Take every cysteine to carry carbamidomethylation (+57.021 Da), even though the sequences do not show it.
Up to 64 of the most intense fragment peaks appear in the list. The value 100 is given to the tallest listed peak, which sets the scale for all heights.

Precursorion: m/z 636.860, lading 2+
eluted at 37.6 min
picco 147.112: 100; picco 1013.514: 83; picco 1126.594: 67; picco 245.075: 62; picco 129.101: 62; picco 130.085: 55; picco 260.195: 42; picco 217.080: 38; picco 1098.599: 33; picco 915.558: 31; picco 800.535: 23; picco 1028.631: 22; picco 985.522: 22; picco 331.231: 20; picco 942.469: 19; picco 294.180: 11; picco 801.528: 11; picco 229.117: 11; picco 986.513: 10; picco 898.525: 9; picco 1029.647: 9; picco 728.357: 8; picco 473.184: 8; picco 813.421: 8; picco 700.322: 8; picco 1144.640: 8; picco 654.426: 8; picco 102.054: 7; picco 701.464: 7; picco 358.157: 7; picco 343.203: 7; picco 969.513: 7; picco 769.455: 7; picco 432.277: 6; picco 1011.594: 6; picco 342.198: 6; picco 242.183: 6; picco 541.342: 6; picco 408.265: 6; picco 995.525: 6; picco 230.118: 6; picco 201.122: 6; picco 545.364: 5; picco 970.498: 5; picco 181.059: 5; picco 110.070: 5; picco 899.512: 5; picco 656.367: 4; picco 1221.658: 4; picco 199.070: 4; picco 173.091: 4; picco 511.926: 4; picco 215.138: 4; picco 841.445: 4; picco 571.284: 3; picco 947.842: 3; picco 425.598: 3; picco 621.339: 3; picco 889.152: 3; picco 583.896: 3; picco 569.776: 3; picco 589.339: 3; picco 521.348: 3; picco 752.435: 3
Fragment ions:
147.112: y1
260.195: y2
331.231: y3
432.277: y4
545.364: y5
701.464: y6
800.535: y7
915.558: y8
1028.631: y9
245.075: b2
358.157: b3
473.184: b4
728.357: b6
841.445: b7
942.469: b8
1013.514: b9
1126.594: b10
129.101: y1-H2O
130.085: y1-NH3
242.183: y2-H2O
898.525: y8-NH3
1011.594: y9-NH3
995.525: b9-H2O
217.080: a2
985.522: a9
173.091: internal TA
201.122: internal LD-CO
215.138: internal IT
229.117: internal LD
102.054: E immonium
Best match: DELDVRITALK
Certainty: 0.99
Modifications: none | Formula: C55H97N15O19 | Theoretical neutral mass: 1271.7085 Da | Intensity explained: 78% | Cleavages seen: 9 of 10 | From protein: Nucleoprotein TPR (TPR, P12270)

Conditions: Species: Homo sapiens. The proteins underwent trypsin digestion. Dissociation method: HCD.